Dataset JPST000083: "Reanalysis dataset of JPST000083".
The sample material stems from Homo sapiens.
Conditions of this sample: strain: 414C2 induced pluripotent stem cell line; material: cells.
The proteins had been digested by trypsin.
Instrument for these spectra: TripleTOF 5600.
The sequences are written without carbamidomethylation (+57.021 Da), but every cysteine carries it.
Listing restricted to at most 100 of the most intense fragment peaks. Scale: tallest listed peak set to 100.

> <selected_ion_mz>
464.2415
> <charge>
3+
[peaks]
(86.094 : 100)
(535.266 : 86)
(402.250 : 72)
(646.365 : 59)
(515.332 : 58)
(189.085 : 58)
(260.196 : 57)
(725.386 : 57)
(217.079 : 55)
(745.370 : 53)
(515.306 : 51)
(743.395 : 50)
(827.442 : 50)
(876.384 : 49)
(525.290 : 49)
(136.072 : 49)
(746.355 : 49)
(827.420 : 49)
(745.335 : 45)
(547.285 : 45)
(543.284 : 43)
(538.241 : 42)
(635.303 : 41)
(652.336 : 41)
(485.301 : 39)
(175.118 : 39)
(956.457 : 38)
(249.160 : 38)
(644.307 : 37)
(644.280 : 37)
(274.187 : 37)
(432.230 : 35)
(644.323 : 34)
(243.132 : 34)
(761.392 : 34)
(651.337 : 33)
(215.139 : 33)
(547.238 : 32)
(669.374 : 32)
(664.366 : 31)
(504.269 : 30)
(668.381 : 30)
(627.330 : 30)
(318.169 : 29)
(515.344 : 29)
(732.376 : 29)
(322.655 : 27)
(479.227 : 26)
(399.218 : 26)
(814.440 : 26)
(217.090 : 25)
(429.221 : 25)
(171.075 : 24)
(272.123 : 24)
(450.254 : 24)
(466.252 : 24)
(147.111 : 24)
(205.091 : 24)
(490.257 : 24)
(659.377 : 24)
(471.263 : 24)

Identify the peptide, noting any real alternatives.
DRLSASDMLQVR (prob. 99%)

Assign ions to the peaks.
y1 = 175.118; y2 = 274.187; y3 = 402.250; y4 = 515.332; y5 = 646.365; y6 = 761.392; b5 = 543.284; b7 = 745.335; b8 = 876.384; y6-H2O = 743.395; immonium L/I = 86.094

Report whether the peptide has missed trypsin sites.
1 missed: after R2.

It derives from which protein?
WD repeat-containing protein 48 (WDR48, Q8TAF3), residues 583 to 594.